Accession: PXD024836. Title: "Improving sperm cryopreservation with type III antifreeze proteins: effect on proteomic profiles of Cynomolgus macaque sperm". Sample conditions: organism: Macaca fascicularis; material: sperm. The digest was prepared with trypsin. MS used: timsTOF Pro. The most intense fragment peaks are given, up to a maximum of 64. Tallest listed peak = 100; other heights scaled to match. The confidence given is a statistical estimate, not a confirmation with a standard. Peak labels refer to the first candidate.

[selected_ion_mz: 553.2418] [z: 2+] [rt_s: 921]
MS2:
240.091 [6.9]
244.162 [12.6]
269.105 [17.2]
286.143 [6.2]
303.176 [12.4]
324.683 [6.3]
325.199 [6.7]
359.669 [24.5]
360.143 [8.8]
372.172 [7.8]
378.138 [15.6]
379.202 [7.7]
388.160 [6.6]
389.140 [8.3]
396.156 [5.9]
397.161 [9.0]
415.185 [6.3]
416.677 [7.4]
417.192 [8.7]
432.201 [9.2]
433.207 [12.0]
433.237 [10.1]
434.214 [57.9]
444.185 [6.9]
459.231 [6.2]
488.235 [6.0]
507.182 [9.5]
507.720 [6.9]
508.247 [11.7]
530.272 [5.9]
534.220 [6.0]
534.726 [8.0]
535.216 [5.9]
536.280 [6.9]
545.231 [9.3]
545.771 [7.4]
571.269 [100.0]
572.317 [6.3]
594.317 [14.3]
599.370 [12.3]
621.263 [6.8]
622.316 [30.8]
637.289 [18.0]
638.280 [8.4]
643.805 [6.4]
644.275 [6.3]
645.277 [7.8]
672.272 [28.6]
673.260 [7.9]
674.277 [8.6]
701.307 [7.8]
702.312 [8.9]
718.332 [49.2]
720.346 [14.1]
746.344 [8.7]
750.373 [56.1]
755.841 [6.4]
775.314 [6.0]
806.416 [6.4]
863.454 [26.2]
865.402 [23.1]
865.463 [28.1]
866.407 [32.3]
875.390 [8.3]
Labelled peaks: 303.18 is y2+ +QR, 434.21 is y3+ +M, 571.27 is y4+ +H, 286.14 is y4++, 718.33 is y5+ +F, 359.67 is y5++, 865.40 is y6+ +F, 433.21 is y6++, 535.22 is b4+, 672.27 is b5+ +H, 417.19 is y3-NH3+, 701.31 is y5-NH3+, 644.28 is a5+, 397.16 is int(HMQ), 432.20 is int(FFH)
ID: (pyro)-QEFFHMQR (confidence 99%)
Mods: cyclisation to pyroglutamate on the N-terminus
Elemental formula: C50H68N14O13S
Mass error: -10.9 ppm
Matched intensity: 39%
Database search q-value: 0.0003
Stretches of unproven order: Q1-E2, Q7-R8